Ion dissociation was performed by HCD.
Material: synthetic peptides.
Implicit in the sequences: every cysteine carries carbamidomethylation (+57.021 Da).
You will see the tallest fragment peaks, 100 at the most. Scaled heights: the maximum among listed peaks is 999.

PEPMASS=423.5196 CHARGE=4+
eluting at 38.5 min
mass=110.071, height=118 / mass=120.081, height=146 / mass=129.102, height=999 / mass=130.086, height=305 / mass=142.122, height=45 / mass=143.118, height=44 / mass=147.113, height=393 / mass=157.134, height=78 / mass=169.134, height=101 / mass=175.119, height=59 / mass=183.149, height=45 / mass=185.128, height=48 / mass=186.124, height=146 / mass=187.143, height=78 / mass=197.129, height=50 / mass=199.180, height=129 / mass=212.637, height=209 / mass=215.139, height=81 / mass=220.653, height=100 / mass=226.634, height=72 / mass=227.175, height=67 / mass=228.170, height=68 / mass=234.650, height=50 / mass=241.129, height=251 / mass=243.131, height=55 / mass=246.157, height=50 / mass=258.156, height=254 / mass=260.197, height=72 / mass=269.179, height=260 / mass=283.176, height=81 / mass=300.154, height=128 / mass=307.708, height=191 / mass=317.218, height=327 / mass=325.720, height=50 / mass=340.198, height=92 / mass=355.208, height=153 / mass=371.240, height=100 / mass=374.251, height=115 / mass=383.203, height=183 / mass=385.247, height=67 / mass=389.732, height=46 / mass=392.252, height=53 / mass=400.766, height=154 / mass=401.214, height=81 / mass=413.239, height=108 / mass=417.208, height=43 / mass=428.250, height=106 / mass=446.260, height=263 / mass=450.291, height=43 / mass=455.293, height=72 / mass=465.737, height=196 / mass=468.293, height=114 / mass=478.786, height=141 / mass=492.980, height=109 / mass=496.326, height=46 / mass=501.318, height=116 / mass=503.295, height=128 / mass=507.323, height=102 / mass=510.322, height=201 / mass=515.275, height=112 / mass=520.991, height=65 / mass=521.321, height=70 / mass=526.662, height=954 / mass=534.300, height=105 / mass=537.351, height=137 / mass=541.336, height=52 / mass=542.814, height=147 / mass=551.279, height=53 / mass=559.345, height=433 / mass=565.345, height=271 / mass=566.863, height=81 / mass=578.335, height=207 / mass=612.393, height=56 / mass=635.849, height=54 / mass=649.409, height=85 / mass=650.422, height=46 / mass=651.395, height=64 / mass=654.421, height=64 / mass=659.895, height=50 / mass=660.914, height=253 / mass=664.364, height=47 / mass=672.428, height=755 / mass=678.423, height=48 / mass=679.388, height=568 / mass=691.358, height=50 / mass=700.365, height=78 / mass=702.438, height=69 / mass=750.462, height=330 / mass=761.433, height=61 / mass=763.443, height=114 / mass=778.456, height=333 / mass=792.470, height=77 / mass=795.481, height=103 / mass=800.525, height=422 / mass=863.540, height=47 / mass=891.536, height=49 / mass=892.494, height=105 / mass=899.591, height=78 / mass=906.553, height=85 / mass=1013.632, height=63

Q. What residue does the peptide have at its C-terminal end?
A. Lysine, written K.

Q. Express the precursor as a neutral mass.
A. Subtract 1.00728 from the m/z and multiply the result by 4: 1690.049 Da.

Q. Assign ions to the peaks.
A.
  147.113 y1 +K
  260.197 y2 +L
  317.218 y3 +G
  446.260 y4 +E
  559.345 y5 +I
  672.428 y6 +I
  800.525 y7 +K
  400.766 y7++
  899.591 y8 +V
  1013.632 y9 +N
  507.323 y9++
  612.393 y11++ +PI
  660.914 y12++ +P
  492.980 y13+++ +R
  526.662 y14+++ +T
  215.139 b2 +IT
  371.240 b3 +R
  186.124 b3++
  468.293 b4 +P
  234.650 b4++
  565.345 b5 +P
  283.176 b5++
  678.423 b6 +I
  792.470 b7 +N
  891.536 b8 +V
  510.322 b9++ +K
  566.863 b10++ +I
  129.102 y1-H2O
  130.086 y1-NH3
  428.250 y4-H2O
  541.336 y5-H2O
  654.421 y6-H2O
  392.252 y7-NH3++
  197.129 b2-H2O
  501.318 b9-H2O++
  187.143 a2
  537.351 a5
  863.540 a8
  199.180 int(II-CO)
  227.175 int(II)
  228.170 int(VK)
  243.131 int(IE)
  258.156 int(TR)
  300.154 int(IEG)
  355.208 int(TRP)
  413.239 int(IIEG)

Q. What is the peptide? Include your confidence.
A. ITRPPINVKIIEGLK
ID confidence: 0.99
Other candidates: none found

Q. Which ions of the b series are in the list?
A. b2, b3, b4, b5, b6, b7, b8, b9 and b10.

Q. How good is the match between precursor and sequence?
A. Taking 423.5199 as the calculated m/z, the error equals -0.7 ppm.